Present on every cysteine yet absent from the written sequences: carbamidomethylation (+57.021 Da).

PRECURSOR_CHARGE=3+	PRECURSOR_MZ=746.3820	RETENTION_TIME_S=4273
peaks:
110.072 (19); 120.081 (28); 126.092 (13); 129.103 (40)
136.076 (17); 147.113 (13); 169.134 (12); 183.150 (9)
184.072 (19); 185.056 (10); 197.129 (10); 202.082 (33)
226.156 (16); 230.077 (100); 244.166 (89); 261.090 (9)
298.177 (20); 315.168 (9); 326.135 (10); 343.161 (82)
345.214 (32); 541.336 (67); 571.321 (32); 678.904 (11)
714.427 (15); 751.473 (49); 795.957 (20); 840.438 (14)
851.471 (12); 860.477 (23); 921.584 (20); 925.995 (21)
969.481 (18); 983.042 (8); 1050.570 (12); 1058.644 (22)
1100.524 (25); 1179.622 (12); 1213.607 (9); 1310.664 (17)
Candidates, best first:
* NDLMEYAK(+86.00)QHGIPIPVTPK	very high
Modifications: malonylation on K8
Elemental formula: C100H157N25O31S
Calculated mass: 2236.1198 Da
Protein: Argininosuccinate synthase (Ass1, P16460)
Residues: 158-176
Neutral mass: 2236.124 Da
Residues the ladder does not order: N1-D2, M4-Q9, G11-I12, P13-I14, P15-V16
Identified fragments: y1 +K (147.113), y2 +P (244.166), y3 +T (345.214), y5 +PV (541.336), y7 +PI (751.473), y9 +GI (921.584), y10 +H (1058.644), b2 +ND (230.077), b3 +L (343.161), y1-18 (129.103), y2-18 (226.156), b3-17 (326.135), a2 (202.082), a3 (315.168), internal-PV-28 (169.134), internal-PV (197.129), internal-ME (261.090), internal-PVT (298.177), imm(H) (110.072), imm(Y) (136.076)

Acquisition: The specimen is from Mus musculus. Conditions of this sample: material: liver; genotype: Acsf3 knockdown (sh-Acsf3); time: 21 hour; extract: anti-malonyl-lysine antibody enrichment; spike-in: heavy SILAC liver reference mix. The peptides come from proteins digested with trypsin. Instrument and fragmentation method: Orbitrap Exploris 480, HCD.